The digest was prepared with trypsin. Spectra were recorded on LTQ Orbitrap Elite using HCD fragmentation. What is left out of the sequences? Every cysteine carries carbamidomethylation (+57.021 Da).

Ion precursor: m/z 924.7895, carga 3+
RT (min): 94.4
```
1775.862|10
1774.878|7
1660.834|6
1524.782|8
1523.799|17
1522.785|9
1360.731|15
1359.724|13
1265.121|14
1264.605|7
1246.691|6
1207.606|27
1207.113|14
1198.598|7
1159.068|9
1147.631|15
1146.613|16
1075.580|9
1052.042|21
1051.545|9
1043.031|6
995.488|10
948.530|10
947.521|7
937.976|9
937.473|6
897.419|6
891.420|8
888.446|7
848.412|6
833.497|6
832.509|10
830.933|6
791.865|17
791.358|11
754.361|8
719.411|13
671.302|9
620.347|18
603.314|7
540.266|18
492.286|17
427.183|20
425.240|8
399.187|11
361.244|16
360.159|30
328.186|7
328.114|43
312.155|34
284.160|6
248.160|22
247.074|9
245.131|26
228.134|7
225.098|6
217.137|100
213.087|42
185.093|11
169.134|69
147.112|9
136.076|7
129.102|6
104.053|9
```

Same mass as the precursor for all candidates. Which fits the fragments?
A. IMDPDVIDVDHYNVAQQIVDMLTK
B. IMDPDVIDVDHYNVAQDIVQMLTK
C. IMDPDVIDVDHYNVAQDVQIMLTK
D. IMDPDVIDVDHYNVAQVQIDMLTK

The answer is B, IMDPDVIDVDHYNVAQDIVQMLTK. Number of matched b and y ions: 17 for A, 20 for B, 18 for C and 17 for D.

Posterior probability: 0.99
Labelled peaks: 104.053 imm M, 129.102 y1-H2O, 136.076 imm Y, 147.112 y1, 185.093 internal DP-CO, 213.087 internal DP, 217.137 a2, 228.134 internal VQ, 245.131 b2, 247.074 internal MD, 248.160 y2, 312.155 internal PDV, 328.114 internal DPD, 328.186 internal DVI, 360.159 b3, 361.244 y3, 425.240 internal PDVI, 427.183 internal DPDV, 492.286 y4, 540.266 internal PDVID, 603.314 y5-NH3, 620.347 y5, 671.302 b6, 719.411 y6, 832.509 y7, 937.473 y16^2, 937.976 y16^2 iso1, 947.521 y8, 1043.031 y18-NH3^2, 1051.545 y18^2, 1052.042 y18^2 iso1, 1075.580 y9, 1146.613 y10, 1198.598 y21-NH3^2, 1207.113 y21^2, 1207.606 y21^2 iso1, 1264.605 y22^2, 1359.724 y12, 1360.731 y12 iso1, 1522.785 y13, 1774.878 y15